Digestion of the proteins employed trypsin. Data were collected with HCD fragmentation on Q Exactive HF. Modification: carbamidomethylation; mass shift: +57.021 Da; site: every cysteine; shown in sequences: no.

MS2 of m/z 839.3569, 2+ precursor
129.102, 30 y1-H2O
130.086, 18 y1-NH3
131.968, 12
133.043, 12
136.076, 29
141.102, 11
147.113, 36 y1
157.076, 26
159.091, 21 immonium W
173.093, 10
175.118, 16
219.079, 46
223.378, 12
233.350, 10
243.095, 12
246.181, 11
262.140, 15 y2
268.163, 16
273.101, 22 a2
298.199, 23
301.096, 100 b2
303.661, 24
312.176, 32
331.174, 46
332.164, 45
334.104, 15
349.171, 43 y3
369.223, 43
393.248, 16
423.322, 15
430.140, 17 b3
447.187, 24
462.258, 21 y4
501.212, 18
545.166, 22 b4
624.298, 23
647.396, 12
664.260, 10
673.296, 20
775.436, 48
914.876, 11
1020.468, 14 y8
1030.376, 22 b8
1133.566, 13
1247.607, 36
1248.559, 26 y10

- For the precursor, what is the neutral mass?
  The m/z less the proton mass (1.00728), all multiplied by 2, is 1676.699 Da.

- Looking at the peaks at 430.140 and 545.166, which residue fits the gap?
  The gap comes to 115.026. The residue that fits is aspartate (D), residue mass 115.027.

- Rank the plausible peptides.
  - M(ox)H(ox)EDINEEWISDK (90%)

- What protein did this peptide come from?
  NADH-ubiquinone oxidoreductase 75 kDa subunit, mitochondrial (NDUFS1, P28331, Homo sapiens), residues 277 to 289.

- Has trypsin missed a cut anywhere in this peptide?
  Zero.

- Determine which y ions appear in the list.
  y1, y2, y3, y4, y8 and y10.

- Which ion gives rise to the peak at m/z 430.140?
  The identity of the m/z 430.140 peak is b3: the first 3 residues (MHE), charge 1+.